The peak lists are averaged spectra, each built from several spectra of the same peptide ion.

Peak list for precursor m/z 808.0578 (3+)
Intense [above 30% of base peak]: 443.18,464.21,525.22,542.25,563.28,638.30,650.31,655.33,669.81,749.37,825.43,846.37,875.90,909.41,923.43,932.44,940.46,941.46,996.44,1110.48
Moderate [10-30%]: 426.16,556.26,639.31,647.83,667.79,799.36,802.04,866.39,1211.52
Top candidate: AAGNEVIGIDLGTTNSC[Carbamidomethyl]VSVMEGK
Probability correct: 0.99
Modifications: carbamidomethylation on C17 | Intensity explained: 86% | Bonds covered: 13 of 23
Fragment matches: 426.16 (b(5)-NH3), 443.18 (b(5)), 464.21 (y(4)), 525.22 (b(6)-NH3), 542.25 (b(6)), 563.28 (y(5)), 638.30 (b(7)-NH3), 639.31 (b(7)-NH3+i), 650.31 (y(6)), 655.33 (b(7)), 749.37 (y(7)), 799.36 (y(15)²⁺), 802.04 (p-H2O³⁺), 825.43 (b(9)), 875.90 (y(17)-NH3²⁺), 909.41 (y(8)), 923.43 (b(10)-NH3), 932.44 (y(18)-NH3²⁺), 940.46 (b(10)), 941.46 (b(10)+i), 996.44 (y(9)), 1110.48 (y(10)), 1211.52 (y(11))

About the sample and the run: The sample was prepared from Zea mays. The method of fragmentation was CID.